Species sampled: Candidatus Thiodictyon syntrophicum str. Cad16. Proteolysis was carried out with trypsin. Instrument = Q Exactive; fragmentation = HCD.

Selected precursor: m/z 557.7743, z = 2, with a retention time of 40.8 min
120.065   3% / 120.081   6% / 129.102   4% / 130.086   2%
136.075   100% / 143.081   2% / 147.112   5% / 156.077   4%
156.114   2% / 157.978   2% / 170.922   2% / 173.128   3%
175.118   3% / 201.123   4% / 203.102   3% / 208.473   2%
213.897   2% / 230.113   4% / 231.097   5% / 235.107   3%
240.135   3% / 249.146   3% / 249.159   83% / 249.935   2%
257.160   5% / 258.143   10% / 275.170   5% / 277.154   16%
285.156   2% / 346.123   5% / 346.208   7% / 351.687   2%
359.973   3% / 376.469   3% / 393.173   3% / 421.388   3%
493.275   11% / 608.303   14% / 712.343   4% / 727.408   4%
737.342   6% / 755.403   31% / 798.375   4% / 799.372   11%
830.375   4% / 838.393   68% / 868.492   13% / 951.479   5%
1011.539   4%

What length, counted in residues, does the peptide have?
It contains 9 residues.

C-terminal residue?
The residue is lysine (K).

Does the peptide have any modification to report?
The answer is no.

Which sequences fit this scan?
YLTEDFAQK [99%]

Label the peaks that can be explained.
ion	m/z
Imm-Y	136.075
a2	249.159
y7	838.393
b2	277.154
y5	608.303
y4	493.275
y2-17	258.143
y3	346.208
Imm-F	120.081
y6	737.342
internal TE	231.097
y8	951.479
internal TED	346.123
y2	275.170
y2-18	257.160
y1	147.112
y1-18	129.102
internal TE-28	203.102
y1-17	130.086

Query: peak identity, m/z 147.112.
At m/z 147.112 the ion is y1, which denotes the last residue (K), charge 1+.